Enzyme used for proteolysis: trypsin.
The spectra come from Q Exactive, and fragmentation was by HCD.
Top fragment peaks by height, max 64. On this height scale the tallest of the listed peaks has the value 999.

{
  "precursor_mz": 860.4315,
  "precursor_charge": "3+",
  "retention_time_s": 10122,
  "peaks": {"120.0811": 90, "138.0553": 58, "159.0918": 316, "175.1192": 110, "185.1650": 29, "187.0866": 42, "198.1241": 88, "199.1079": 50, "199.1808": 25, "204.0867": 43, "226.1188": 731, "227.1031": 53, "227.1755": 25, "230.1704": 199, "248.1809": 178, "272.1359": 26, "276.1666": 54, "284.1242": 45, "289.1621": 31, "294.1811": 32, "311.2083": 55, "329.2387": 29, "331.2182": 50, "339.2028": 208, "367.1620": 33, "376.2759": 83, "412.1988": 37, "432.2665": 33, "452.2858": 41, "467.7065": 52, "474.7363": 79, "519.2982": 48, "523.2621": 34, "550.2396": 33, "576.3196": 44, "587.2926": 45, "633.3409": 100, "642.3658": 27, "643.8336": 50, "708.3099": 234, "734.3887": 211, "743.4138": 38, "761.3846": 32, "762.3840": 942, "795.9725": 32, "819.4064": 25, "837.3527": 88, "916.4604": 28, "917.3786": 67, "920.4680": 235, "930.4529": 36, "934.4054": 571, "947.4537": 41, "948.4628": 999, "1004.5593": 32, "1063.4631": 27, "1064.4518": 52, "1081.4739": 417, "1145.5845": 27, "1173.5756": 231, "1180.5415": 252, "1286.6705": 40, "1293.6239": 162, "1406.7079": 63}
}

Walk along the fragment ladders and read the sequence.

The precursor at m/z 860.4315, charge 3+, has a neutral mass of 2578.273 Da.

For the y series, read from the C-terminus and start from water plus a proton (19.018):
y1 175.1192: +156.1014 = R
y2 289.1621: +114.0429 = N
y4 550.2396: +261.0775 = a gap that may be C(+57.02) + T, or M(+15.99) + N (this step gives no order)
y6 708.3099: +158.0703 = a gap that may be A + S, or G + T (this step gives no order)
y7 837.3527: +129.0428 = E
y8 934.4054: +97.0527 = P
y9 1081.4739: +147.0685 = F
y10 1180.5415: +99.0676 = V
y11 1293.6239: +113.0824 = L/I
y12 1406.7079: +113.0840 = L/I
From the last y ion up to MH+: 1172.57 = a stretch that the mass alone does not identify

Here is the b series, read from the N-terminus and starting from a proton (1.007):
b1 331.2182: +330.2109 = T with the terminal +229.16
b2 432.2665: +101.0483 = T
b3 519.2982: +87.0317 = S
b4 576.3196: +57.0214 = G
b5 633.3409: +57.0213 = G
b6 762.3840: +129.0431 = E
b7 948.4628: +186.0788 = W
b9 1173.5756: +225.1128 = a gap that may be P + Q (this step gives no order)
b10 1286.6705: +113.0949 = L/I

Partial sequence: [+229.1629]-TTSGGEW{225.1128}LLVFPE{158.0703}{261.0775}NR. Any L could be I.

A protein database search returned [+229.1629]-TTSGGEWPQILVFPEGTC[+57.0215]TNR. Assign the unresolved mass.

225.1128: PQ, 225.111 by calculation
158.0703: GT, 158.069 by calculation
261.0775: C[+57.0215]T, 261.078 by calculation
Its calculated mass is 2578.269 Da, and the precursor gives 2578.273.

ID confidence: confident, 99%
Annotation: 175.1192 [y1] | 289.1621 [y2] | 550.2396 [y4] | 708.3099 [y6] | 837.3527 [y7] | 934.4054 [y8] | 467.7065 [y8(2+)] | 1081.4739 [y9] | 1180.5415 [y10] | 1293.6239 [y11] | 1406.7079 [y12] | 331.2182 [b1] | 432.2665 [b2] | 519.2982 [b3] | 576.3196 [b4] | 633.3409 [b5] | 762.3840 [b6] | 948.4628 [b7] | 1173.5756 [b9] | 1286.6705 [b10] | 272.1359 [y2-NH3] | 917.3786 [y8-NH3] | 1063.4631 [y9-H2O] | 1064.4518 [y9-NH3] | 930.4529 [b7-H2O] | 734.3887 [a6] | 920.4680 [a7] | 1145.5845 [a9] | 198.1241 [internal-PQ-CO] | 199.1079 [internal-PE-CO] | 199.1808 [internal-IL-CO] | 226.1188 [internal-PQ] | 227.1031 [internal-PE] | 227.1755 [internal-IL] | 284.1242 [internal-PEG] | 339.2028 [internal-PQI] | 412.1988 [internal-WPQ] | 452.2858 [internal-PQIL] | 120.0811 [imm. F] | 159.0918 [imm. W] | 230.1704 [tag ion]